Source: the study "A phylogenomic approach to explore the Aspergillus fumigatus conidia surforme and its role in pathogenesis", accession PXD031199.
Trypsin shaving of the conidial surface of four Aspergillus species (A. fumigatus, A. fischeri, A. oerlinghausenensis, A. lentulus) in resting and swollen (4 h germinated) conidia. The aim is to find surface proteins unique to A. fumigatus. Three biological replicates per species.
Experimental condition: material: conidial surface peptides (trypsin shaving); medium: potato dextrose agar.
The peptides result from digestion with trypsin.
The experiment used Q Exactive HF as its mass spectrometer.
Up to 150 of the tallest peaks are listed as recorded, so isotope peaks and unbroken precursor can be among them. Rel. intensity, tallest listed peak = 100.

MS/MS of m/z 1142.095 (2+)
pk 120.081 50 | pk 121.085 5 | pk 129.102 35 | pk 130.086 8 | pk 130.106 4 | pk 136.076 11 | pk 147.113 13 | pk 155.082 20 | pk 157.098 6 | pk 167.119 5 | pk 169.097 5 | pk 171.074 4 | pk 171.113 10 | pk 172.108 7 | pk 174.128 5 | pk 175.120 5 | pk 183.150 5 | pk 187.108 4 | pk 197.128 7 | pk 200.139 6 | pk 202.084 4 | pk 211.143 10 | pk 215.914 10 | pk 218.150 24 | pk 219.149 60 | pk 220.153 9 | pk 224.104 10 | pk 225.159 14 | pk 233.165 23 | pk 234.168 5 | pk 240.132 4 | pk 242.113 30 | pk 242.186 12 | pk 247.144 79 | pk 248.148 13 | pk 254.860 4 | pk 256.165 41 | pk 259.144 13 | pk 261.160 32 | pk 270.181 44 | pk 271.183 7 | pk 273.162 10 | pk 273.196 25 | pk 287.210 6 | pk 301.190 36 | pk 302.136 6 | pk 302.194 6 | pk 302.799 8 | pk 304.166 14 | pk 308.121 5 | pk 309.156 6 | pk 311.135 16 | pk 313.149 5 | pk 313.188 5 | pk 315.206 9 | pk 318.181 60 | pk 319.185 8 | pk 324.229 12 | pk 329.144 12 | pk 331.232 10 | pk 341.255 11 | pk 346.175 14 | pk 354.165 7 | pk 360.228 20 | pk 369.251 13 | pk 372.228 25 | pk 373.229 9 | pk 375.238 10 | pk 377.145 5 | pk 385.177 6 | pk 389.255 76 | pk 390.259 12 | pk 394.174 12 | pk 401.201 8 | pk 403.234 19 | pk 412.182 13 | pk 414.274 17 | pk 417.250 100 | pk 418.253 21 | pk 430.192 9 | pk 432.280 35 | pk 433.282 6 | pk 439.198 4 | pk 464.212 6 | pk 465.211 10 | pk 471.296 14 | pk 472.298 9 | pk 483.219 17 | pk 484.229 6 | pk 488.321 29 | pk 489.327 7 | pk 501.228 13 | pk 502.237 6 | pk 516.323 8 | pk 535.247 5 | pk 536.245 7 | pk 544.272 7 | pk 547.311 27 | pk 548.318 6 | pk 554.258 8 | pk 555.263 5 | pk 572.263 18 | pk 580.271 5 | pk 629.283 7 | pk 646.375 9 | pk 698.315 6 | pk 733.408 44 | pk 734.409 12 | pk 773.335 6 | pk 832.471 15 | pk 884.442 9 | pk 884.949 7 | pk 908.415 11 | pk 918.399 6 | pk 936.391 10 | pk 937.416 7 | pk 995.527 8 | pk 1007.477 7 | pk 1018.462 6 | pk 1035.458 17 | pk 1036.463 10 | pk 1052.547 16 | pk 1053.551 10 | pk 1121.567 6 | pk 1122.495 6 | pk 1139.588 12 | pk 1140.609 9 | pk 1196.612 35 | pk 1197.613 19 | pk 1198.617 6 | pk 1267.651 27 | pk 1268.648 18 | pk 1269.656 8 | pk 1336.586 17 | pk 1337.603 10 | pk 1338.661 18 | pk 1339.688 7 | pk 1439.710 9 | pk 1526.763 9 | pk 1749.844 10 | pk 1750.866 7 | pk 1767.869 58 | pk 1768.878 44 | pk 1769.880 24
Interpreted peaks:
ion	m/z
imm F	120.081
imm F 13C	121.085
y1-H2O	129.102
y1-NH3	130.086
y1-H2O 13C	130.106
imm Y	136.076
y1	147.113
internal-PG	155.082
internal-GV	157.098
internal-VS-H2O	169.097
internal-LG	171.113
internal-VS	187.108
internal-VP	197.128
y2-H2O	200.139
internal-GSG	202.084
y2	218.150
a2	219.149
a2 13C	220.153
internal-PGS-H2O	224.104
internal-FL-CO	233.165
internal-FL-CO 13C	234.168
internal-PGS	242.113
b2	247.144
b2 13C	248.148
internal-FL	261.160
internal-LGV	270.181
internal-LGV 13C	271.183
internal-SVD	302.136
internal-SGY	308.121
internal-FLG	318.181
internal-FLG 13C	319.185
internal-PGSS	329.144
y3	331.232
b3	360.228
a4	389.255
a4 13C	390.259
internal-VSVD	401.201
y4-H2O	414.274
b4	417.250
b4 13C	418.253
internal-PGSST	430.192
y4	432.280
y4 13C	433.282
a5	488.321
a5 13C	489.327
internal-PGSSTA	501.228
b5	516.323
y5	547.311
y5 13C	548.318
y6	646.375
y7	733.408
y7 13C	734.409
y8	832.471
y19++	884.442
y19++ 13C	884.949
y9	995.527
y10	1052.547
y10 13C	1053.551
y11-H2O	1121.567
y11	1139.588
y12	1196.612
y12 13C	1197.613
y12 13C2	1198.617
y13	1267.651
y13 13C	1268.648
y13 13C2	1269.656
y16	1526.763
y19-H2O	1749.844
y19	1767.869
y19 13C	1768.878
y19 13C2	1769.880
First choice: VFLGVPGSSTAAGSGYVSVDTLAK, near certain
PTMs: none; Chemical formula: C102H163N25O34; Calculated mass: 2282.1794 Da; Bond coverage: 18 of 23; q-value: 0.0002; Neutral mass: 2282.175 Da